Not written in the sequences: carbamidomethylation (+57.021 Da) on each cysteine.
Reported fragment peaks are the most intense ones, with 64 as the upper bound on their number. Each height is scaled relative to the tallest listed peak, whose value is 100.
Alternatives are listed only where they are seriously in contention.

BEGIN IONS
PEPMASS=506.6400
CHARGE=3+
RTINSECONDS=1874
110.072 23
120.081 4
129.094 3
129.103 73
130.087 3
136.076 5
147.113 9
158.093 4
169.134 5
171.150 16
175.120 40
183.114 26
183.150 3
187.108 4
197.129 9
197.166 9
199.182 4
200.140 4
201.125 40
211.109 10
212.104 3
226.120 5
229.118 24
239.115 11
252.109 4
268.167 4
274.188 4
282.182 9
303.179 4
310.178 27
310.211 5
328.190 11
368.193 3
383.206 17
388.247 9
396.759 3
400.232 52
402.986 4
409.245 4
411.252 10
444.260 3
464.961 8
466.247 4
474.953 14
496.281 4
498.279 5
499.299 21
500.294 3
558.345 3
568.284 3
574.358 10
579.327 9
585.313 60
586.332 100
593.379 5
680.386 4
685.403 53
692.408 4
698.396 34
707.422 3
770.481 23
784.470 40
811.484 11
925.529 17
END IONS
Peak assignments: 175.12 y_1; 274.19 y_2; 411.25 y_3; 498.28 y_4; 585.31 y_5; 698.40 y_6; 811.48 y_7; 925.53 y_8; 593.38 b_5; 707.42 b_6; 158.09 y_1-NH3; 568.28 y_5-NH3; 680.39 y_6-H2O; 169.13 b_3-H2O^2; 110.07 imm(H)
Plausible peptides: {"KLLTHNLLSSHVR": "90%"}
Modified residues: none; Formula: C67H116N22O18; Calculated monoisotopic mass: 1516.8838 Da; Backbone bonds with an ion: 8 of 12; Protein: Multifunctional methyltransferase subunit TRM112-like protein (TRMT112, Q9UI30); Protein positions: 2-14; Stretches of unproven order: K1-H5

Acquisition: Sample from Homo sapiens. Digestion: trypsin. Peptide fragmentation: HCD.